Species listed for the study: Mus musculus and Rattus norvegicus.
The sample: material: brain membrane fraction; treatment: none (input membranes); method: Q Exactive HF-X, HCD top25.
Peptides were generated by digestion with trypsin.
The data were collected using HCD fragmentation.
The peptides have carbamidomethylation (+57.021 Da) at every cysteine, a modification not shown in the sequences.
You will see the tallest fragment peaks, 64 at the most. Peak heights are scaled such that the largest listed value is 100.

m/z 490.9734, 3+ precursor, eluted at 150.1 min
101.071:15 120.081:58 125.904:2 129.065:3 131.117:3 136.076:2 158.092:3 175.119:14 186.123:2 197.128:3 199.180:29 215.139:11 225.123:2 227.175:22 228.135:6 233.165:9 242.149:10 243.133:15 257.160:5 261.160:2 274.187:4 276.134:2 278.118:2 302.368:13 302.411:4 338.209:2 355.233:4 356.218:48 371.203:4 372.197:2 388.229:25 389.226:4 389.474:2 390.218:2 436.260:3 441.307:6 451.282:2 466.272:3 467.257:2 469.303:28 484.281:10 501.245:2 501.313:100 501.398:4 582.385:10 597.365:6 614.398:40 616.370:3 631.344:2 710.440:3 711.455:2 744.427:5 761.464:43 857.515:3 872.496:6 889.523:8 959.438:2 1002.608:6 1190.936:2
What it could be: {"IIEILQFILNVR": 0.75, "ILEILQFILNVR": 0.25}
Precursor neutral mass: 1469.898 Da
Ions assigned (top candidate): 175.12 y1, 274.19 y2, 388.23 y3, 501.31 y4, 614.40 y5, 761.46 y6, 889.52 y7, 1002.61 y8, 227.18 b2, 356.22 b3, 469.30 b4, 582.39 b5, 710.44 b6, 857.52 b7, 158.09 y1-NH3, 257.16 y2-NH3, 371.20 y3-NH3, 597.37 y5-NH3, 872.50 y7-NH3, 338.21 b3-H2O, 199.18 a2, 441.31 a4, 215.14 internal-IE-CO, 225.12 internal-IE-H2O, 228.14 internal-LN, 233.17 internal-FI-CO, 242.15 internal-LQ, 243.13 internal-IE, 261.16 internal-FI, 276.13 internal-QF, 355.23 internal-ILQ, 484.28 internal-EILQ, 101.07 Imm-Q, 120.08 Imm-F, 389.23 y3 13C, 711.46 b6 13C